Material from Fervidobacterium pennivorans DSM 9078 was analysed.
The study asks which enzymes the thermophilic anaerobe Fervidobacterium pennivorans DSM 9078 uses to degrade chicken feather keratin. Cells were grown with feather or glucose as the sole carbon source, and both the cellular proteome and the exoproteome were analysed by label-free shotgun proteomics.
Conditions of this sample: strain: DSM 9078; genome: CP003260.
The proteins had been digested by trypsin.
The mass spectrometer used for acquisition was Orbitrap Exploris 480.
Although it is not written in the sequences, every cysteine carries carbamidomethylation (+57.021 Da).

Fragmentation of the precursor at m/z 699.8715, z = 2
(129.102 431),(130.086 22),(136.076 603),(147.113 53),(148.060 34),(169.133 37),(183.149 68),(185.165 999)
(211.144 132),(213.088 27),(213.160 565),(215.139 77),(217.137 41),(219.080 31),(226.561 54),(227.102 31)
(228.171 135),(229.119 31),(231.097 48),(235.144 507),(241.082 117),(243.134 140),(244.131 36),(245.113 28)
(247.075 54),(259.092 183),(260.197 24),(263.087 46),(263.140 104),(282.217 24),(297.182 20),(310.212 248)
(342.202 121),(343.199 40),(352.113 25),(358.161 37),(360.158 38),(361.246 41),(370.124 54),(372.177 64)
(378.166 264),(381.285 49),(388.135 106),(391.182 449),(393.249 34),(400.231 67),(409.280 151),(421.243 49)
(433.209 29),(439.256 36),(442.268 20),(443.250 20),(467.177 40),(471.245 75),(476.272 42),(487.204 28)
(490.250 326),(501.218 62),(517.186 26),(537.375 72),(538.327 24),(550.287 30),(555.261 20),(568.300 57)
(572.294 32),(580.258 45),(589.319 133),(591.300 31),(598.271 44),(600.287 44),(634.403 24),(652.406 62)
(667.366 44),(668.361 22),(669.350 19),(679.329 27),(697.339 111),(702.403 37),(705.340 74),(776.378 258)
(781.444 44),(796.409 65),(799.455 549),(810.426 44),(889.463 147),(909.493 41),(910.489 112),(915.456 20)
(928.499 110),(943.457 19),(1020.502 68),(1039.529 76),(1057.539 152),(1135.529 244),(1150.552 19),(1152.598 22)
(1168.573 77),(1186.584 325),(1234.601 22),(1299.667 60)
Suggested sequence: VLEEEPLVVKDE, 99%
Modified residues: none | Error: -0.4 ppm | Intensity explained: 62% | Bonds covered: 11 of 11 | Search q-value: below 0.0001 | Protein's organism: Fervidobacterium pennivorans | Neutral mass: 1397.728 Da | Cleavage: one end was not made by the enzyme | Order not shown by the fragments: none
Fragment assignments: 148.060 -> y1, 183.149 -> internal PL-CO, 185.165 -> a2, 211.144 -> internal PL, 213.160 -> b2, 215.139 -> internal LE-CO, 227.102 -> internal EP, 228.171 -> internal VK, 231.097 -> internal EE-CO, 241.082 -> internal EE-H2O, 243.134 -> internal LE, 244.131 -> internal KD, 259.092 -> internal EE, 263.087 -> y2, 310.212 -> internal PLV, 342.202 -> b3, 343.199 -> internal VKD, 370.124 -> internal EEE-H2O, 372.177 -> internal LEE, 388.135 -> internal EEE, 391.182 -> y3, 400.231 -> y7 2+, 409.280 -> internal PLVV, 439.256 -> internal EPLV, 442.268 -> internal VVKD, 443.250 -> a4, 471.245 -> b4, 490.250 -> y4, 501.218 -> internal LEEE, 537.375 -> internal PLVVK, 572.294 -> y5-NH3, 589.319 -> y5, 600.287 -> b5, 652.406 -> internal PLVVKD, 669.350 -> a6, 679.329 -> b6-H2O, 697.339 -> b6, 702.403 -> y6, 781.444 -> y7-H2O, 799.455 -> y7, 810.426 -> b7, 909.493 -> b8, 910.489 -> y8-H2O, 928.499 -> y8, 1039.529 -> y9-H2O, 1057.539 -> y9, 1168.573 -> y10-H2O, 1186.584 -> y10, 1299.667 -> y11